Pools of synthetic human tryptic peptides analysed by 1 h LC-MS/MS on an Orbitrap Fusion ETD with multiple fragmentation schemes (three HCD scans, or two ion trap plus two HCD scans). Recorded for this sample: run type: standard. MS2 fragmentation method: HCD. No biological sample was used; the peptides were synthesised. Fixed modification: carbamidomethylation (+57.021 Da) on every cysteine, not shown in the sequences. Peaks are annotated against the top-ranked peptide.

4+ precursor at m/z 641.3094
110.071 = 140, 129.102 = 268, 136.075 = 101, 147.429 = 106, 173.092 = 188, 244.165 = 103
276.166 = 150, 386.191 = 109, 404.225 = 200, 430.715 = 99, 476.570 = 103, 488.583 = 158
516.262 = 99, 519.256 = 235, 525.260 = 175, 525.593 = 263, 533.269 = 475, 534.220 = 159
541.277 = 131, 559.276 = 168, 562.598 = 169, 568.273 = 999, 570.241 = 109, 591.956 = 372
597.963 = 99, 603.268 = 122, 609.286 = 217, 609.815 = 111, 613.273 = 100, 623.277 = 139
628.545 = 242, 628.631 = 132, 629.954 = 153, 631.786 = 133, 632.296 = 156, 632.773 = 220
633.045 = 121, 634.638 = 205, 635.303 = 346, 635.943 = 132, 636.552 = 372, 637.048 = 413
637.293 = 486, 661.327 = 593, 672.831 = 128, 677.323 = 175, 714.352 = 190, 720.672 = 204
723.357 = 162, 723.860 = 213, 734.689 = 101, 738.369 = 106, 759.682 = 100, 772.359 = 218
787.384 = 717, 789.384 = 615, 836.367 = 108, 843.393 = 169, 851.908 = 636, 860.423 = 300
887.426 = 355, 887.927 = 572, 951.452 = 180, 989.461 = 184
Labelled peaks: 276.166 -> y2 +TR, 404.225 -> y3 +Q, 533.269 -> y4 +E, 661.327 -> y5 +Q, 789.384 -> y6 +Q, 860.423 -> y7 +A, 430.715 -> y7 2+, 989.461 -> y8 +E, 672.831 -> b13 2+, 723.357 -> b14 2+ +T, 787.384 -> b15 2+ +Q, 525.260 -> b15 3+, 851.908 -> b16 2+ +E, 568.273 -> b16 3+, 887.426 -> b17 2+ +A, 591.956 -> b17 3+, 951.452 -> b18 2+ +Q, 634.638 -> b18 3+, 677.323 -> b19 3+ +Q, 772.359 -> y6-NH3, 386.191 -> y6-H2O 2+, 843.393 -> y7-NH3, 714.352 -> b14-H2O 2+, 637.048 -> prec-NH3 4+, 173.092 -> internal AT, 110.071 -> imm H, 525.593 -> b15 3+ iso1, 637.293 -> prec-NH3 4+ iso1, 723.860 -> b14 2+ iso1, 887.927 -> b17 2+ iso1
Candidate: HSPPRGRPEMAGATQEAQQEQTR
Posterior probability: 90%
Monoisotopic mass: 2561.2153 Da
Backbone bonds with an ion: 9 of 22
Precursor neutral mass: 2561.208 Da
Residues whose order the peaks leave open: H1-A13, T22-R23